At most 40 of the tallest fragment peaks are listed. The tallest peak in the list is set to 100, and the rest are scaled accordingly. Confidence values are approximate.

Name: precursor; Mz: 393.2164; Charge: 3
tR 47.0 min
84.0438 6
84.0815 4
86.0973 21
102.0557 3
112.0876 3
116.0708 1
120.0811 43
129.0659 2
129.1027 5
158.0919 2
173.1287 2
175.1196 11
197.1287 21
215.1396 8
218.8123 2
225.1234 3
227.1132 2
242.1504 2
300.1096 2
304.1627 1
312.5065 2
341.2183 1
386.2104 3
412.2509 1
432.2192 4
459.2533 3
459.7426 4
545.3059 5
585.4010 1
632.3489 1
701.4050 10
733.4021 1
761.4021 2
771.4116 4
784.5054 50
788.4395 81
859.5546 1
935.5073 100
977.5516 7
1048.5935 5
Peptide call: ELFSRIQER
Match confidence: 0.99
Not ruled out: none in contention
Modified residues: none
Elemental formula: C51H84N16O16
Monoisotopic mass: 1176.6251 Da
Precursor mass error: +1.9 ppm
Share of listed intensity explained: 75%
Protein: MAP kinase-activated protein kinase 3 (MAPKAPK3, Q16644)
Protein positions: 125-133
Protein's organism: Homo sapiens
Observed mass: 1176.627 Da
Order taken from the database: none
Fragment annotation: 935.5073 (y7), 788.4395 (y6), 120.0811 (imm(F)), 86.0973 (imm(L/I)), 175.1196 (y1), 701.4050 (y5), 215.1396 (a2), 84.0438 (imm(E-H2O)), 1048.5935 (y8), 545.3059 (y4), 432.2192 (y3), 771.4116 (y6-NH3), 459.7426 (y7-NH3 2+), 459.2533 (y7-H2O 2+), 386.2104 (y6-NH3 2+), 112.0876 (imm(R-NH3)), 225.1234 (b2-H2O), 102.0557 (a1), 242.1504 (IQ internal), 158.0919 (y1-NH3), 312.5065 (y7 3+), 304.1627 (y2)

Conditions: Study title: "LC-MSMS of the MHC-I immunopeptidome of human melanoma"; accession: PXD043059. The material is from Homo sapiens. Tissue or cell lysis in CHAPS buffer, MHC I immunoprecipitation with W6/32 antibody beads, acid elution, C18 stage-tip peptide isolation; nanoLC-MS/MS on Orbitrap (Q Exactive HF / HF-X), positive mode, data-dependent acquisition. Experimental condition: extract: MHC class I immunoprecipitated peptides. Protease treatment was omitted before the peptides were measured.